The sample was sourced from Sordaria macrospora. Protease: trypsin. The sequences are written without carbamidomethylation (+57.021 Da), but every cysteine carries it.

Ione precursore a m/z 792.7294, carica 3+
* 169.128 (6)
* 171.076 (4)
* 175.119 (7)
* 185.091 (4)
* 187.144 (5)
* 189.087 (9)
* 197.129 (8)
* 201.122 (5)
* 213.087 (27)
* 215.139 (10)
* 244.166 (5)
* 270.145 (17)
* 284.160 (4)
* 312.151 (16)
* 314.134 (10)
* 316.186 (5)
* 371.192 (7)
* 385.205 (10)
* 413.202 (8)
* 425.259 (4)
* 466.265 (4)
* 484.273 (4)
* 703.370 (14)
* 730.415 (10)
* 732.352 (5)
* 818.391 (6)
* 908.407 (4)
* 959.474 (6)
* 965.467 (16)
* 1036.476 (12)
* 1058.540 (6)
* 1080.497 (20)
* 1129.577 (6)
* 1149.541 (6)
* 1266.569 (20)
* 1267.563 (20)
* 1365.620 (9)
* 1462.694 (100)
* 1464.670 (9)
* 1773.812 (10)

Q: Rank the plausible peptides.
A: TSVTLTPDVPVWDFDMFLHR
How sure: very high

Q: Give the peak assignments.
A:
- b2-H2O, 171.076
- y1, 175.119
- int(PD-CO), 185.091
- int(TL-CO), 187.144
- b2, 189.087
- int(VP), 197.129
- int(VT), 201.122
- int(PD), 213.087
- int(TL), 215.139
- b3-H2O, 270.145
- int(TPD), 314.134
- int(TLT), 316.186
- b4-H2O, 371.192
- int(TPDV), 413.202
- y3, 425.259
- b5-H2O, 484.273
- y5, 703.370
- y6, 818.391
- y7, 965.467
- y8, 1080.497
- y9, 1266.569
- y9+i, 1267.563
- y11, 1462.694

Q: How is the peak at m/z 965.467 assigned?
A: The peak at m/z 965.467 belongs to y7, i.e. the last 7 residues (FDMFLHR), charge 1+.

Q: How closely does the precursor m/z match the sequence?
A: That is an error of +1.8 ppm, since the calculated m/z is 792.7279.